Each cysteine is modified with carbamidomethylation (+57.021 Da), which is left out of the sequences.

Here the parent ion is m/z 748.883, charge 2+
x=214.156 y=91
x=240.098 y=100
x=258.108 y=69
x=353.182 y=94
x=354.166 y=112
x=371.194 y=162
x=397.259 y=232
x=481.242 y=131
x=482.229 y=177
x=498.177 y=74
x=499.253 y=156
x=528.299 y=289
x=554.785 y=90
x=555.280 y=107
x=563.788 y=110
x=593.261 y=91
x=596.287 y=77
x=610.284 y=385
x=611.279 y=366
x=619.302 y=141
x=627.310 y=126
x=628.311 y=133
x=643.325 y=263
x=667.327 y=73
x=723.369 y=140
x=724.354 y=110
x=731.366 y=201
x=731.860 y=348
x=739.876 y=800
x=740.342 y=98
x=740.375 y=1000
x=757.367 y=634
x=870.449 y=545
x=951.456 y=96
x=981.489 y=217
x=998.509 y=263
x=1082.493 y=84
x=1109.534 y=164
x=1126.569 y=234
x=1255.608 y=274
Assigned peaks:
- a2, 214.16
- int. EQ-18, 240.10
- int. EQ, 258.11
- b3-18, 353.18
- b3-17, 354.17
- b3, 371.19
- y3, 397.26
- b4-18, 481.24
- b4-17, 482.23
- int. NDMH, 498.18
- b4, 499.25
- y4, 528.30
- y9-18^2, 554.79
- y9-17^2, 555.28
- y9^2, 563.79
- b5-17, 610.28
- y10-18^2, 619.30
- b5, 627.31
- y10^2, 628.31
- y5, 643.33
- b6-17, 723.37
- prec-18^2, 739.88
- y6-17, 740.34
- prec-17^2, 740.38
- y6, 757.37
- y7, 870.45
- b8-18, 951.46
- y8-17, 981.49
- y8, 998.51
- b9-18, 1082.49
- y9-17, 1109.53
- y9, 1126.57
- y10, 1255.61
Candidate: QLEQQLNDMHIK (0.99)
Mods: none
Elemental formula: C63H105N19O21S
Theoretical neutral mass: 1495.7453 Da
Share of listed intensity explained: 86%
Bond coverage: 8 of 11
Measured neutral mass: 1495.751 Da
Stretches of unproven order: Q1-L2, H10-K12

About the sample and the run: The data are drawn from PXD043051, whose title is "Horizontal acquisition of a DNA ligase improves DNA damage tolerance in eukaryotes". Species: Adineta vaga. The sample: material: whole animal soluble protein extract. Protease used: trypsin. Instrument | timsTOF Pro.